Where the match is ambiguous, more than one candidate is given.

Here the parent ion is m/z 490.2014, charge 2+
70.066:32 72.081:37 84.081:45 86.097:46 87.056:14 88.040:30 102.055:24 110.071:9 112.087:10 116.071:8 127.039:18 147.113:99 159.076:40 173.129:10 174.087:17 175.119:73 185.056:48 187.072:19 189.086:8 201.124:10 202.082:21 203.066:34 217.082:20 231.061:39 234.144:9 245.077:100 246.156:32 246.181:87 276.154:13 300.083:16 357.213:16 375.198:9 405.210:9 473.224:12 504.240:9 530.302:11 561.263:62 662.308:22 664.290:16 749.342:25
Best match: DDSTGEEAR
Assignment confidence: 99%
Competing matches: none found
Share of listed intensity explained: 33%
Protein: Inactive tyrosine-protein kinase 7 (PTK7, A0A8C0QD72)
Position in protein: 105-113
Species: Canis lupus
Matched peaks: 175.119: y1; 561.263: y5; 231.061: b2; 203.066: a2; 246.156: y2; 88.040: a1; 749.342: y7; 102.055: imm(E); 662.308: y6; 300.083: b3-18; 112.087: imm(R-17); 375.198: y3; 504.240: y4

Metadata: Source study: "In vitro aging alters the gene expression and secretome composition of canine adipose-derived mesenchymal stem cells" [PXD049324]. organism=Canis lupus familiaris. The study asks how in vitro aging (serial passaging) of canine adipose-derived mesenchymal stem cells changes their gene expression and secretome. Conditioned serum-free medium was collected from cells of six donors at passages 3 and 6 and analysed by LC-MS/MS proteomics. enzyme=trypsin. Tandem mass spectra were obtained on Q Exactive Plus.